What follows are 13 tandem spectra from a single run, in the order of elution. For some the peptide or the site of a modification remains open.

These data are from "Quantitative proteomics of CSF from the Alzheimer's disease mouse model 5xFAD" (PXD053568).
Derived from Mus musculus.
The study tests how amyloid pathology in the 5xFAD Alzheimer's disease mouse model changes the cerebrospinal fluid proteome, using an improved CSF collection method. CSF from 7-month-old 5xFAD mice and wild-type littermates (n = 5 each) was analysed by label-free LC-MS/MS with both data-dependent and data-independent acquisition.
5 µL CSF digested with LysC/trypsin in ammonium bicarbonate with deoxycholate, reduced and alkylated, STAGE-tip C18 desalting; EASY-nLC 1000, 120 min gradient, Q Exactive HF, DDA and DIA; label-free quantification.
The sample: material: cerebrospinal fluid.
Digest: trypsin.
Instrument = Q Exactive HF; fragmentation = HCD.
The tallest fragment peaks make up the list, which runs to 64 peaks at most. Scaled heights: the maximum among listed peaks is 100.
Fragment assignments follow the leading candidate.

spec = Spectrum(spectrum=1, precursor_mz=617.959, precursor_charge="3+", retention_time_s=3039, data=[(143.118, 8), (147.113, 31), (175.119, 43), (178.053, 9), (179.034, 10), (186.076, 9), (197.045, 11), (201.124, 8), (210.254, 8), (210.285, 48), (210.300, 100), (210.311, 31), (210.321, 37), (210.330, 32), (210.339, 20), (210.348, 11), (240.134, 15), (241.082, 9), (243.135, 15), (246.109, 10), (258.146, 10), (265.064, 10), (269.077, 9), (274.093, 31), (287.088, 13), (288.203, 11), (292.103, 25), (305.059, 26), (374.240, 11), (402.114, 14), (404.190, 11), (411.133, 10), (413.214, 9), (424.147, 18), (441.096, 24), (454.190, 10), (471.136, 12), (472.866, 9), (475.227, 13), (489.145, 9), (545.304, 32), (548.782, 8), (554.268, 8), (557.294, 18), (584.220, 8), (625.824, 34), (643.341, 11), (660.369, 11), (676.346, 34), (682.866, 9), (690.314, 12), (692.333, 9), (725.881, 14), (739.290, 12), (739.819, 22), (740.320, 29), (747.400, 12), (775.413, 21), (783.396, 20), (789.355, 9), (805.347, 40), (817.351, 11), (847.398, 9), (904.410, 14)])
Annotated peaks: 147.113 (y1), 258.146 (y2-NH3), 269.077 (b2-H2O), 287.088 (b2), 374.240 (y3), 402.114 (b3), 471.136 (b4-H2O), 489.145 (b4), 548.782 (y9-NH3++), 557.294 (y9++), 584.220 (b5-H2O), 625.824 (y10++), 643.341 (y6), 725.881 (y12++), 739.290 (b6), 739.819 (b12++), 740.320 (b12++ iso1), 783.396 (y13++), 789.355 (b13++)
Top candidate: [+27.9949]-EEDSLHWQRPGDVQK - 0.85; or another sequence or form - 0.15
PTMs: formylation on the N-terminus
Calculated monoisotopic mass: 1850.8547 Da
Cleavages seen: 9 of 14
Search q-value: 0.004
Protein's organism: Mus musculus
Order taken from the database: E1-E2, W7-R9, P10-D12

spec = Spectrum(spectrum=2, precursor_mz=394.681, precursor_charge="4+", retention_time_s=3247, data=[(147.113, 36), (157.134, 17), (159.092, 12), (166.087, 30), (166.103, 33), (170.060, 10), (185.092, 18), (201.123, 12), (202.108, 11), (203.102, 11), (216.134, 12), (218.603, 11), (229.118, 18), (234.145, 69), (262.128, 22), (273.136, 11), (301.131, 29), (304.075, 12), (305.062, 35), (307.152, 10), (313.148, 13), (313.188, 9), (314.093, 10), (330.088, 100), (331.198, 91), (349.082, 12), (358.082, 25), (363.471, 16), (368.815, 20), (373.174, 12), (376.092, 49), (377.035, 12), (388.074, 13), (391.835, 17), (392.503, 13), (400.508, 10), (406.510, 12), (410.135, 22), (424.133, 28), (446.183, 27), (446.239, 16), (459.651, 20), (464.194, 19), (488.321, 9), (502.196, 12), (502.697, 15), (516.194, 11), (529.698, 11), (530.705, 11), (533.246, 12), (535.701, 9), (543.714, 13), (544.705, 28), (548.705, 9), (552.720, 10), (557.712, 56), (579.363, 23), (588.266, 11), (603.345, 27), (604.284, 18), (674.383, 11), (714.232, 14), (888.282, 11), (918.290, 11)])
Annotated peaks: 147.113 (y1), 166.103 (y3++), 216.134 (y2-H2O), 234.145 (y2), 273.136 (a2), 301.131 (b2), 313.188 (y3-H2O), 331.198 (y3), 424.133 (b6++), 446.183 (b3-H2O), 459.651 (b7++), 464.194 (b3), 516.194 (b8++), 557.712 (b9-H2O++), 918.290 (b7)
Top candidate: HYYESEALTIPSK with a calcium ion in place of two protons (+37.947 Da) (unlocalised) - 0.90

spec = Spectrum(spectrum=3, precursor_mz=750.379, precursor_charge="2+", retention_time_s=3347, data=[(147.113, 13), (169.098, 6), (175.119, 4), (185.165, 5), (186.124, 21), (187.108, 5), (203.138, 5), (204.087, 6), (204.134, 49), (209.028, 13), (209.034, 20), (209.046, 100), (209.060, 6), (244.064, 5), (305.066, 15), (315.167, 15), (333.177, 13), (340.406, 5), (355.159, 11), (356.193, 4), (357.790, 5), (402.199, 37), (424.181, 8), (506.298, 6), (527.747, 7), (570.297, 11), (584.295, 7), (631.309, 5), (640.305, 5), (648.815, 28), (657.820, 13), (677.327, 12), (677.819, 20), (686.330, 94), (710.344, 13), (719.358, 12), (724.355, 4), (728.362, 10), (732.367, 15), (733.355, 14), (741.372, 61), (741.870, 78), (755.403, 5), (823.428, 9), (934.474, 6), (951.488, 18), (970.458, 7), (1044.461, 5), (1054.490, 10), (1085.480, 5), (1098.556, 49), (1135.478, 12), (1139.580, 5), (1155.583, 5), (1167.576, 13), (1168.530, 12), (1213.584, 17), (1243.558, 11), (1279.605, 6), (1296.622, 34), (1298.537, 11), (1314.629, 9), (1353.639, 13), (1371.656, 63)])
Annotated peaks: no assignments
Top candidate: no reliable match

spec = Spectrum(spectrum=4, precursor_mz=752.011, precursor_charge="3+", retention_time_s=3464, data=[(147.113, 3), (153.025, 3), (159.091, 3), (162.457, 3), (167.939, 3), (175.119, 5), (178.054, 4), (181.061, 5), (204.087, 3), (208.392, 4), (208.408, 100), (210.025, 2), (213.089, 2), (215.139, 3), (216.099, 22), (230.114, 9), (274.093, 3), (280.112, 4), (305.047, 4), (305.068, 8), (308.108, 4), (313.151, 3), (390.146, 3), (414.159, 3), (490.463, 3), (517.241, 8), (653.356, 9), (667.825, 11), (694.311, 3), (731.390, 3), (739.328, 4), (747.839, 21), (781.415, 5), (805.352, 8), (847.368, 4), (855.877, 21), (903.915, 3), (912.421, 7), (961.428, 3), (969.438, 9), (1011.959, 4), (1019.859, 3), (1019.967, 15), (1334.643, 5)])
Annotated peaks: 175.119 (y1), 215.139 (internal LT), 216.099 (b2), 230.114 (internal QT), 414.159 (b4-NH3), 653.356 (y5), 667.825 (y10++), 739.328 (y11-NH3++), 747.839 (y11++), 781.415 (y6), 805.352 (y12++), 847.368 (y13-NH3++), 855.877 (y13++), 903.915 (y14-NH3++), 912.421 (y14++), 969.438 (y15++), 1019.967 (y16++), 1334.643 (y10)
Top candidate: SQTNLTDC[+57.0215]PFH[+57.0215]DQPHLMR - 0.60; or SQTNLTDC[+57.0215]PFHD[+57.0215]QPHLMR - 0.10; or another sequence or form - 0.30

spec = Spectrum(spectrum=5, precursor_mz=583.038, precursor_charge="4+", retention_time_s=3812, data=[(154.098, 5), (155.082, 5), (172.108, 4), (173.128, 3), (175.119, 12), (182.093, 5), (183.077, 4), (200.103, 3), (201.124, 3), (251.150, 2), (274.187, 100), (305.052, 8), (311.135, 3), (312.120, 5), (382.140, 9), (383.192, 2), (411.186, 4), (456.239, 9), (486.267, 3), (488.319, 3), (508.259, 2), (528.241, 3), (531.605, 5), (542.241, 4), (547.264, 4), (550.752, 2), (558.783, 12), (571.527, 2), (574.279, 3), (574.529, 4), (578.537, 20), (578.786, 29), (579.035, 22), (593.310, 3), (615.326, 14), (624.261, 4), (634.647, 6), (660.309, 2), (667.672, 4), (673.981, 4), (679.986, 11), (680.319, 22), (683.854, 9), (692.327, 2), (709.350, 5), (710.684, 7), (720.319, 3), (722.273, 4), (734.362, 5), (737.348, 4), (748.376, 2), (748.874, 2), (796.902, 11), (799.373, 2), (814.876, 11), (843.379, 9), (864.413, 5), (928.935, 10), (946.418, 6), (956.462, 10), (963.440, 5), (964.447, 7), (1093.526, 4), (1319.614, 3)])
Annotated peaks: no assignments
Top candidate: no reliable match

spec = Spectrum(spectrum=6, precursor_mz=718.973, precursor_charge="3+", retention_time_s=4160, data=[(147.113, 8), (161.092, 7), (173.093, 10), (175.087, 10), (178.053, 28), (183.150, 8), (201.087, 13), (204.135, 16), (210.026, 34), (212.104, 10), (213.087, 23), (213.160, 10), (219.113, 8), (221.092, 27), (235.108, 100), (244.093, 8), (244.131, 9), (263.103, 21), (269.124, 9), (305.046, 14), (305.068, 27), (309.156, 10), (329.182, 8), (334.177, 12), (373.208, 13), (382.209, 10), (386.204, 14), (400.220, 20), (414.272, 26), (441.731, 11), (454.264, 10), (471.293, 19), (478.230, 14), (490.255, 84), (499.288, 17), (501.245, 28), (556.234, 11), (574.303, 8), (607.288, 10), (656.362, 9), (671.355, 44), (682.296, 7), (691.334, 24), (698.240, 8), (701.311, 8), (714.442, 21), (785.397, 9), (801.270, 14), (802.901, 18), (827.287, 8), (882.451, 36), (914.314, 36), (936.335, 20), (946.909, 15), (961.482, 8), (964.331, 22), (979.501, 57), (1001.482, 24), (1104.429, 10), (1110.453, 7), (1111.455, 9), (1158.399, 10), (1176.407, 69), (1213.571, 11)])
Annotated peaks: 147.113 (y1), 204.135 (y2), 212.104 (internal PN), 221.092 (internal GY), 235.108 (a2), 244.093 (internal DQ), 263.103 (b2), 309.156 (internal PPN), 414.272 (y4), 441.731 (y8++), 490.255 (y9++), 574.303 (y5), 607.288 (y11++), 671.355 (y6), 785.397 (y7), 882.451 (y8), 946.909 (y17++), 979.501 (y9), 1158.399 (b10-H2O), 1176.407 (b10), 1213.571 (y11)
Top candidate: DFSEDQGYPDPPNPC[+57.0215]PLGK with a sodium ion in place of a proton (+21.982 Da); the site is not settled - 0.90
Protein's organism: Mus musculus

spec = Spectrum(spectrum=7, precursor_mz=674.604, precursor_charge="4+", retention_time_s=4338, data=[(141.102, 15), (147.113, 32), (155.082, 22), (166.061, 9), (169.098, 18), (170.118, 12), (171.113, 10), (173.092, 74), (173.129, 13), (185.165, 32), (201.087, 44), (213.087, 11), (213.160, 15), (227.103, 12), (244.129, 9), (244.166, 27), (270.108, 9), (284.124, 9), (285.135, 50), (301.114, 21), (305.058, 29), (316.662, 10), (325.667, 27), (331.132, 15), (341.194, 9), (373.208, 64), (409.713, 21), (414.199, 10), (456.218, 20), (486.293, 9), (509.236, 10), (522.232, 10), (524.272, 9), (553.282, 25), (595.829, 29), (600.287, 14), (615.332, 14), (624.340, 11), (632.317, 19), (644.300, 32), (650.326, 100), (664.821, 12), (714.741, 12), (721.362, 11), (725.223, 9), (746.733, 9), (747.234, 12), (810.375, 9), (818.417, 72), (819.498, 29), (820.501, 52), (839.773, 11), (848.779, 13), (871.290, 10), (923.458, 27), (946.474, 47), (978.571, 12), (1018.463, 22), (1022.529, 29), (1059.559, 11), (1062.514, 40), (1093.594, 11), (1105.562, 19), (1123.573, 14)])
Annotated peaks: 147.113 (y1), 185.165 (a2), 213.160 (b2), 244.129 (internal SGV), 270.108 (internal PN[+0.9840]G), 301.114 (internal NGE), 325.667 (y6++), 341.194 (y3), 409.713 (y8++), 414.199 (internal NGEL), 456.218 (y4), 650.326 (y6), 721.362 (y7), 818.417 (y8), 923.458 (b9), 946.474 (y10), 1022.529 (b10), 1059.559 (y11), 1105.562 (b11-H2O), 1123.573 (b11)
Top candidate: LVSDHLNSGVTVNGELIGAPAPPN[+0.9840]GHK via the M+1 peak - 0.40; or another sequence or form - 0.60

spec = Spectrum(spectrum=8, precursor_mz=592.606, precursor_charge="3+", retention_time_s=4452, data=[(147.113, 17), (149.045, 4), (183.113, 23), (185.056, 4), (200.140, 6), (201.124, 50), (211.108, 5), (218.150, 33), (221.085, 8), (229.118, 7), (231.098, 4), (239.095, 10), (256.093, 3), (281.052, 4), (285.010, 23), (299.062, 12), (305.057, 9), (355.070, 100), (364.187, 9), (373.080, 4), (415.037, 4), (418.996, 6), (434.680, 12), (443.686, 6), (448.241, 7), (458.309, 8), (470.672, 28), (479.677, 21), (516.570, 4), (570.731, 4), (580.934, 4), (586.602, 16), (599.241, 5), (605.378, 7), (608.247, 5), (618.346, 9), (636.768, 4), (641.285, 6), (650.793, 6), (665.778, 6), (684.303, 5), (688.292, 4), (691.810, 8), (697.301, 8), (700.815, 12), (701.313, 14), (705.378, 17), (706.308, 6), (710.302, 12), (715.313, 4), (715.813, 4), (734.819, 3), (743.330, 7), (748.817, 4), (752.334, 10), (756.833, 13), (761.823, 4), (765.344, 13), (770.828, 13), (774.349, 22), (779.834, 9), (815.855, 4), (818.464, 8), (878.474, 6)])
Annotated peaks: 147.113 (y1), 200.140 (y2-H2O), 201.124 (a2), 211.108 (b2-H2O), 218.150 (y2), 229.118 (b2), 448.241 (y4), 516.570 (y14+++), 586.602 (precursor-H2O+++), 618.346 (y6), 641.285 (y12-H2O++), 691.810 (y13-H2O++), 700.815 (y13++), 701.313 (y13++ iso1), 705.378 (y7), 765.344 (y14-H2O++), 774.349 (y14++), 818.464 (y8)
Top candidate: EVFTEQADLSGITEAK with a calcium ion in place of two protons (+37.947 Da); the site is not settled - 0.90
Protein's organism: Mus musculus

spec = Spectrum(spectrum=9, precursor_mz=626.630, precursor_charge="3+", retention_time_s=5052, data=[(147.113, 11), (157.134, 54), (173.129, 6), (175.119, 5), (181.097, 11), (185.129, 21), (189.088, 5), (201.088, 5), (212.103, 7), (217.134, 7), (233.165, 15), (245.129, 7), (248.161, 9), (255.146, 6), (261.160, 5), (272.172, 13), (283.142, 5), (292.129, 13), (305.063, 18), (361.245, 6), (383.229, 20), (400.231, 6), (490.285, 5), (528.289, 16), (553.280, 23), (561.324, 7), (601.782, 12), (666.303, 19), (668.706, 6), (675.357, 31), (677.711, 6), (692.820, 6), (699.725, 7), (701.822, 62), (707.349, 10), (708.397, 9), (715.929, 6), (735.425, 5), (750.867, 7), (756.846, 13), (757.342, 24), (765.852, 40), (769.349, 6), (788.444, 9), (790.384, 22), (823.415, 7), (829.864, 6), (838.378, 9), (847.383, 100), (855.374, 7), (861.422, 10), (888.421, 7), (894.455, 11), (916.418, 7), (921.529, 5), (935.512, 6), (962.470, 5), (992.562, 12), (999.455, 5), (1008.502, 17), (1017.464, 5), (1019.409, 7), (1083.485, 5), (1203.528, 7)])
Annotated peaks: 157.134 (a2), 175.119 (y1), 185.129 (b2), 255.146 (y2-NH3), 272.172 (y2), 292.129 (internal YQ), 400.231 (y3), 528.289 (y4), 666.303 (y11++), 675.357 (y5), 692.820 (y12-H2O++), 701.822 (y12++), 756.846 (y13-H2O++), 757.342 (y13-NH3++), 765.852 (y13++), 769.349 (b7), 790.384 (y6), 838.378 (y14-H2O++), 847.383 (y14++), 861.422 (y7), 888.421 (a8), 916.418 (b8), 962.470 (y8), 999.455 (b9-H2O), 1017.464 (b9), 1203.528 (b11)
Top candidate: ALYQAEAFTADFQQPR plus a sodium ion in place of a proton (+21.982 Da), site not determined - 0.90
Protein's organism: Mus musculus

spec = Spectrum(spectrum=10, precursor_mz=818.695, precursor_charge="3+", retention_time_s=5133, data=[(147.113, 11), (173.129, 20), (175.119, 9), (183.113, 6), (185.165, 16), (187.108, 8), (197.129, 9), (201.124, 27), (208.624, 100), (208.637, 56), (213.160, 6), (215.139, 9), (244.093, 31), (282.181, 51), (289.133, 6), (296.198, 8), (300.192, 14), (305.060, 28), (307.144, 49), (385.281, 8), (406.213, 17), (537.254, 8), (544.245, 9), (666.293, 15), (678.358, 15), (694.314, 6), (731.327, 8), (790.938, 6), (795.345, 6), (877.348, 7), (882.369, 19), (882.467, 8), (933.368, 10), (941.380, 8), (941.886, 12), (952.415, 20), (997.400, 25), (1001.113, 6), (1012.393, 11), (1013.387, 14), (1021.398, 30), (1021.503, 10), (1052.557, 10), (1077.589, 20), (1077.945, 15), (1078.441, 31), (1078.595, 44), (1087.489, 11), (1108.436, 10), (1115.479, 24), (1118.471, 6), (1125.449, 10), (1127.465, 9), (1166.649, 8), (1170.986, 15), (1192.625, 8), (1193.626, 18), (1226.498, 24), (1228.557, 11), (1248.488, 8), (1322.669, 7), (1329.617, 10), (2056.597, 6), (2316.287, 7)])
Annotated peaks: 147.113 (y1), 173.129 (a2), 183.113 (b2-H2O), 185.165 (internal VL-CO), 187.108 (internal SV), 197.129 (internal LT-H2O), 201.124 (b2), 213.160 (internal VL), 215.139 (internal LT), 244.093 (internal QD), 282.181 (b3-H2O), 289.133 (y2-H2O), 300.192 (b3), 307.144 (y2), 406.213 (y3), 537.254 (y4), 666.293 (y5), 795.345 (y6), 877.348 (y14++), 882.369 (y7), 941.380 (y15++), 941.886 (y15++ iso1), 952.415 (b8), 997.400 (y8), 1012.393 (y16-H2O++), 1021.398 (y16++), 1077.945 (y17++), 1078.441 (y17++ iso1), 1087.489 (a9), 1108.436 (y9-NH3), 1115.479 (b9), 1118.471 (y18-H2O++), 1125.449 (y9), 1127.465 (y18++), 1170.986 (y19++), 1226.498 (y10), 1228.557 (b10), 1329.617 (b11)
Top candidate: LSVLC[+57.0215]QDNYLTQDSEEMVC[+57.0215]K, carrying a sodium ion in place of a proton (+21.982 Da) at an undetermined site - 0.90
Protein's organism: Mus musculus

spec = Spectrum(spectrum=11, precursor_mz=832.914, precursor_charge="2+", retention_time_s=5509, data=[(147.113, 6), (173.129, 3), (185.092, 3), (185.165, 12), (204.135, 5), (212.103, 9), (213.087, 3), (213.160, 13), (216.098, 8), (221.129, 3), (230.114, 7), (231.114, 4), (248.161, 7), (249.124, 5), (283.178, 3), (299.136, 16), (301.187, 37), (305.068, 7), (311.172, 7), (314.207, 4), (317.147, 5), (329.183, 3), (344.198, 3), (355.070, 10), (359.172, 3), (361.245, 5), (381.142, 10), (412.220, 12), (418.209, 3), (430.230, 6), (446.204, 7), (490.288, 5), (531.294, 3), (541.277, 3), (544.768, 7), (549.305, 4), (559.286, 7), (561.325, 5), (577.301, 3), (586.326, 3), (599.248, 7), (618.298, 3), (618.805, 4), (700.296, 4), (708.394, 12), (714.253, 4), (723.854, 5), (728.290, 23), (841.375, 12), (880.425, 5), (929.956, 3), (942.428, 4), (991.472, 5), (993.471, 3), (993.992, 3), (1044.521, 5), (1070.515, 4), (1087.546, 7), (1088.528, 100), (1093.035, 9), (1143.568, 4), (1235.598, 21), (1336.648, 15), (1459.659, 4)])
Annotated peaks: 147.113 (y1), 173.129 (a2), 212.103 (internal QT-H2O), 216.098 (internal SQ), 221.129 (internal TF-CO), 230.114 (internal QT), 231.114 (internal TF-H2O), 248.161 (y2), 249.124 (internal TF), 299.136 (internal SQT-H2O), 301.187 (a3), 311.172 (b3-H2O), 317.147 (internal SQT), 329.183 (b3), 361.245 (y3), 381.142 (internal PN[-17.0265]AD), 430.230 (b4), 490.288 (y4), 544.768 (y10++), 549.305 (a5), 559.286 (b5-H2O), 561.325 (y5), 577.301 (b5), 599.248 (internal PN[-17.0265]ADFA), 618.298 (y11++), 618.805 (y11++ iso1), 708.394 (y6), 723.854 (y13-H2O++), 991.472 (y9), 1070.515 (y10-H2O), 1088.528 (y10), 1235.598 (y11), 1336.648 (y12)
Top candidate: LSQTFPN[-17.0265]ADFAEITK - 0.25; or another sequence or form - 0.75

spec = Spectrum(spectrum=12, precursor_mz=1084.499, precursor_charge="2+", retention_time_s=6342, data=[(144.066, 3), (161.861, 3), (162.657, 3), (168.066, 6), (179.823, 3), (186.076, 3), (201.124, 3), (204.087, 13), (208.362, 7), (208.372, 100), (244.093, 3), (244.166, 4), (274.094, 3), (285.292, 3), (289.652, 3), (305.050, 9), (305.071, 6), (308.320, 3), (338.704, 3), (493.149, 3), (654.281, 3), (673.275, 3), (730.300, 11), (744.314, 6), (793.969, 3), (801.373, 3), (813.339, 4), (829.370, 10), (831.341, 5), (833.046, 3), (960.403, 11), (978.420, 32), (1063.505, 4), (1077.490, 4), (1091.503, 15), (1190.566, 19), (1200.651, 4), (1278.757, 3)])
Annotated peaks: 201.124 (a2), 673.275 (b5), 744.314 (b6), 813.339 (b7-H2O), 831.341 (b7), 960.403 (b8-H2O), 978.420 (b8), 1063.505 (a9), 1077.490 (y10), 1091.503 (b9), 1190.566 (b10)
Top candidate: DLFHC[+57.0215]ASFIVPQSSSNEVM - 0.90
PTMs: carbamidomethylation on C5
Calculated monoisotopic mass: 2166.9714 Da
Cleavages seen: 6 of 18
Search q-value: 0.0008
Protein's organism: Mus musculus
Order taken from the database: D1-C5, P11-M19

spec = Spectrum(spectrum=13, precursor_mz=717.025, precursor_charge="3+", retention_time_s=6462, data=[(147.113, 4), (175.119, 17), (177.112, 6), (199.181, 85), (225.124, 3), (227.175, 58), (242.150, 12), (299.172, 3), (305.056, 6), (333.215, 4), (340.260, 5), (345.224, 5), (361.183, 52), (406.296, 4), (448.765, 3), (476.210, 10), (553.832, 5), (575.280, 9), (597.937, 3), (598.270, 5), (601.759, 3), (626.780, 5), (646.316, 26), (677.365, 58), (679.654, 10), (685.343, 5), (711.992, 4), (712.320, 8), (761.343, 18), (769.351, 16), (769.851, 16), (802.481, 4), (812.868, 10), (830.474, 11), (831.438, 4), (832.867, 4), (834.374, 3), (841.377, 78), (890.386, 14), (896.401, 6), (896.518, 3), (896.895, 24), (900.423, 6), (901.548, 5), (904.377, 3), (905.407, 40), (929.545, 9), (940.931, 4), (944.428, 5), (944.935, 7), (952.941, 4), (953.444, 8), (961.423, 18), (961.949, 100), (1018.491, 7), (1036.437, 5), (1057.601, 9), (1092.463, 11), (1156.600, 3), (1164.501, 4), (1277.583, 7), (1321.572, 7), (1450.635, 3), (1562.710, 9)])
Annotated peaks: no assignments
Top candidate: unknown